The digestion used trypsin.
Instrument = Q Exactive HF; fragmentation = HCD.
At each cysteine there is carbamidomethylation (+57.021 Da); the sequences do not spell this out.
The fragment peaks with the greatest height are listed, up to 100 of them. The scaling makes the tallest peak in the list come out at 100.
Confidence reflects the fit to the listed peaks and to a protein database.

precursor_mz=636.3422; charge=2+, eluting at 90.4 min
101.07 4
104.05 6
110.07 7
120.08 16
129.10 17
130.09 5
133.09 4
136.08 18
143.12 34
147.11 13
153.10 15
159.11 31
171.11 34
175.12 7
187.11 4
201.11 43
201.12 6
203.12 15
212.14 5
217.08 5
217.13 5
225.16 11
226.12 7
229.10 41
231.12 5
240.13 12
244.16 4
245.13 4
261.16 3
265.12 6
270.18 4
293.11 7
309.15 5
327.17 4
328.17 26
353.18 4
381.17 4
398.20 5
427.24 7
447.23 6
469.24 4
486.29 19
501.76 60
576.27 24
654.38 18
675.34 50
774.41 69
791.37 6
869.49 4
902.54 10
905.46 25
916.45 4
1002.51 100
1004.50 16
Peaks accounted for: immonium Q at 101.07 | immonium M at 104.05 | a2 at 143.12 | b2-H2O at 153.10 | b2 at 171.11 | y1 at 175.12 | int PM-CO at 201.11 | int MV-CO at 203.12 | int PM at 229.10 | int MV at 231.12 | b3 at 270.18 | int VPM at 328.17 | int VPMV at 427.24 | y4 at 447.23 | y9^2 at 501.76 | y5 at 576.27 | y6 at 675.34 | y7 at 774.41 | y8 at 905.46 | y9 at 1002.51
ID: GLVPMVVEQSGR (0.99)
Mods: none
Cleavages seen: 8 of 11
Observed mass: 1270.670 Da
Order not fixed by the main ion series: G1-L2, Q9-G11